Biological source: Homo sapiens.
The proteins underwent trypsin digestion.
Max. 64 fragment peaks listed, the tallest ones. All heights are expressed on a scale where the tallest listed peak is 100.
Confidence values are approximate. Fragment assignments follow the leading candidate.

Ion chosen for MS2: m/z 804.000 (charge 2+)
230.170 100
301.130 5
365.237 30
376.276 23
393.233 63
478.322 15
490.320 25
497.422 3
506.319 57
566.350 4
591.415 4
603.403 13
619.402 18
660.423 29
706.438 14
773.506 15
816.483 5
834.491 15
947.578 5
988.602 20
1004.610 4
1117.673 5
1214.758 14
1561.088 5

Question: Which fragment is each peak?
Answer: 230.170: tag ion; 365.237: a1; 376.276: y1; 393.233: b1; 478.322: a2; 490.320: y2; 506.319: b2; 591.415: a3; 603.403: y3; 619.402: b3; 660.423: y4; 706.438: b4; 773.506: y5; 816.483: b5-H2O; 834.491: b5; 947.578: b6; 988.602: y7; 1004.610: b7; 1117.673: b8; 1214.758: y9

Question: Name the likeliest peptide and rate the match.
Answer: (+229.16)-YIISQLGLNK(+229.16)
Conf.: secure, 99%
Alternative assignments: none

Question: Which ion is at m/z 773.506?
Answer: m/z 773.506 is identified as y5, representing the last 5 residues (LGLNK), charge 1+.

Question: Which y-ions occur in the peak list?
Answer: y1, y2, y3, y4, y5, y7 and y9.